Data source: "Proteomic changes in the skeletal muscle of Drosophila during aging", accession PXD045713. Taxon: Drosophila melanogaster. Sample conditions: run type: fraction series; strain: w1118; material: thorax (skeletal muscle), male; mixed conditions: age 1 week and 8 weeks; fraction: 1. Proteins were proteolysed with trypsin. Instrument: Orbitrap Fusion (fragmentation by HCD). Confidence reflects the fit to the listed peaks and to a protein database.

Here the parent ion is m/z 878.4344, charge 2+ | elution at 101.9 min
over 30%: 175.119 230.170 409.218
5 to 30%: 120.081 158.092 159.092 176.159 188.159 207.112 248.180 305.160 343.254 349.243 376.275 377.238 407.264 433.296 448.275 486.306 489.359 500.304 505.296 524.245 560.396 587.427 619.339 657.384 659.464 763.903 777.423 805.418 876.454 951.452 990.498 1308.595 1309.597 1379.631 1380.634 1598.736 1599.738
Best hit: [TMT6plex]-FAGNWANLEDSFR [high]
Mods: a TMT 6/10/11-plex tag on the N-terminus
Monoisotopic mass: 1754.8579 Da
Precursor mass error: -2.1 ppm
Cleavages seen: 10 of 12
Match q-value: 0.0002
Species: Drosophila melanogaster
Precursor neutral mass: 1754.854 Da
Stretches of unproven order: L8-E9, S11-F12
Assignments:
120.081: Imm-F
158.092: y1-17
159.092: Imm-W
175.119: y1
230.170: cleaved tag
305.160: y2-17
349.243: a1
377.238: b1
409.218: y3
448.275: b2
505.296: b3
524.245: y4
619.339: b4
777.423: a5
805.418: b5
876.454: b6
951.452: y8
990.498: b7
1308.595: y11
1309.597: y11 M+1
1379.631: y12
1380.634: y12 M+1